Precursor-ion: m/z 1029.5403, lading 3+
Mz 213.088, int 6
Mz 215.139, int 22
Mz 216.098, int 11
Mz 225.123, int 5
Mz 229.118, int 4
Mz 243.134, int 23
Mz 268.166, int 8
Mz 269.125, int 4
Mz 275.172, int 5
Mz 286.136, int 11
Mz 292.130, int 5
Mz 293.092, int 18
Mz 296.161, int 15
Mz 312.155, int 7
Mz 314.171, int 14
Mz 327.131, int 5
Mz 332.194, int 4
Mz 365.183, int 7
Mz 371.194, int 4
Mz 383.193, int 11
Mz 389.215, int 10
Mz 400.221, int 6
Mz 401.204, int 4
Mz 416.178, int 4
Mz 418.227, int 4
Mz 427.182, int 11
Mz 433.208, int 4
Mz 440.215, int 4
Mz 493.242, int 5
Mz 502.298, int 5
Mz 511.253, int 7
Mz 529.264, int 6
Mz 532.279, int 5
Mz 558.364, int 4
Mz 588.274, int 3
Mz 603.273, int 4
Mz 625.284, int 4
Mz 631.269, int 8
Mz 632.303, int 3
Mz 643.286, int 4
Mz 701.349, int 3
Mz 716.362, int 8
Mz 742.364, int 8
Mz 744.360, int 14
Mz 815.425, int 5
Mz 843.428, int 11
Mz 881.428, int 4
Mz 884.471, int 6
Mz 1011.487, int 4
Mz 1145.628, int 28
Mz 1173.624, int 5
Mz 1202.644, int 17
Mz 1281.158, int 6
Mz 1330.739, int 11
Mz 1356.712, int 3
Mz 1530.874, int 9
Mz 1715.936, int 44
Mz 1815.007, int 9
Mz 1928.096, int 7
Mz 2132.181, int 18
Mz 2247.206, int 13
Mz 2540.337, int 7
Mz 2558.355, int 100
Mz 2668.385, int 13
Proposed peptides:
- ELASQPDVDGFLVGGASLKPEFVDIINAK[Carbamidomethyl] - long shot, 25%
- ELASQPDVDGFLVGGASLKPEFVD[Carbamidomethyl]IINAK - long shot, 15%
- ELASQPDVDGFLVGGASLKPE[Carbamidomethyl]FVDIINAK - long shot, 10%
- ELASQPDVDGFLVGGASLK[Carbamidomethyl]PEFVDIINAK - long shot, 10%
Precursor neutral mass: 3085.599 Da
What each peak is, assuming the first: 275.172 = y2, 389.215 = y3, 502.298 = y4, 1202.644 = y10, 1330.739 = y11, 1715.936 = y16, 1815.007 = y17, 1928.096 = y18, 2132.181 = y20, 2247.206 = y21, 2558.355 = y24, 243.134 = b2, 314.171 = b3, 401.204 = b4, 529.264 = b5, 2540.337 = y24-18, 2668.385 = y25-18, 225.123 = b2-18, 296.161 = b3-18, 383.193 = b4-18, 511.253 = b5-18, 215.139 = a2, 213.088 = int(PD), 216.098 = int(SQ), 229.118 = int(DI), 312.155 = int(PDV), 400.221 = int(LASQ), 427.182 = int(PDVD), 433.208 = int(DGFL), 440.215 = int(QPDV), 631.269 = int(PDVDGF), 701.349 = int(PEFVDI)

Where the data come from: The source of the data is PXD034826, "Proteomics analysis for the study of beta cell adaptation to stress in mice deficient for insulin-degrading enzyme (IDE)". The material is from Mus musculus. The study asks how deficiency of insulin-degrading enzyme (IDE) affects protein homeostasis and the unfolded protein response in pancreatic beta cells. Islets from three IDE knockout and three wild-type non-obese diabetic (NOD) mice were compared by label-free proteomics, each sample injected three times. Experimental condition: strain: NOD; material: pancreatic islets. The sample was digested using trypsin. Instrument of acquisition: timsTOF. Charge deconvolution was applied to those fragments whose charge was readable.